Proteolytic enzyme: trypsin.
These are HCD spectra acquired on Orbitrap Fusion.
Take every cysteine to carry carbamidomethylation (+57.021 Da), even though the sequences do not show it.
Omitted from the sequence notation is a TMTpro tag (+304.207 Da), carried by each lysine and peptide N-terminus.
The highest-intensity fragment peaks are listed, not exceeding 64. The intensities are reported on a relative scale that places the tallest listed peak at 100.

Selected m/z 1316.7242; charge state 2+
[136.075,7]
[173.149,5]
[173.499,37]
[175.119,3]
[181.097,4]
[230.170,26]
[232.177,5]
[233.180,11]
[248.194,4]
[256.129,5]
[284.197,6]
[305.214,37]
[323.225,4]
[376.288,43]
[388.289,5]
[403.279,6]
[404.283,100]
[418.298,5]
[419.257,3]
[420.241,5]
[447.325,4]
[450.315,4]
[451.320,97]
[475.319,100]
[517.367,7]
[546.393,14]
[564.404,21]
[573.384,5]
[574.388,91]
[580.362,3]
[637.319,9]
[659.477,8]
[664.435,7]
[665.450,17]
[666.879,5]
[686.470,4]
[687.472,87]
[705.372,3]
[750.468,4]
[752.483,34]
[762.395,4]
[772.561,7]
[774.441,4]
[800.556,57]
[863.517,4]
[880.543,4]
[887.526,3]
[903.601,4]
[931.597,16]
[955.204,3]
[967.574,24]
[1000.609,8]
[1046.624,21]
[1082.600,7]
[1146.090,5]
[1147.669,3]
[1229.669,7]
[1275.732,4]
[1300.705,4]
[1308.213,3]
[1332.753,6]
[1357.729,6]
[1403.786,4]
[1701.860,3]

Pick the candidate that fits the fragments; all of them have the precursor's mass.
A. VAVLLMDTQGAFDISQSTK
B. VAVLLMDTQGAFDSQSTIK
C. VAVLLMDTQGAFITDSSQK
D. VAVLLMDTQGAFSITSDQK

B (VAVLLMDTQGAFDSQSTIK). b and y ions matched to peaks: 18 for A, 22 for B, 17 for C and 17 for D.

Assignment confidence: near certain, 99%
Annotated peaks: [(284.197, "internal-AVL"), (305.214, "cleaved tag"), (376.288, "a1"), (404.283, "b1"), (447.325, "a2"), (451.320, "y1"), (475.319, "b2"), (546.393, "a3"), (564.404, "y2"), (574.388, "b3"), (659.477, "a4"), (665.450, "y3"), (687.472, "b4"), (752.483, "y4"), (772.561, "a5"), (800.556, "b5"), (863.517, "y5-NH3"), (880.543, "y5"), (903.601, "a6"), (931.597, "b6"), (967.574, "y6"), (1046.624, "b7"), (1082.600, "y7"), (1147.669, "b8"), (1229.669, "y8"), (1275.732, "b9"), (1300.705, "y9"), (1308.213, "parent-NH3++"), (1332.753, "b10"), (1357.729, "y10"), (1403.786, "b11"), (1701.860, "y13")]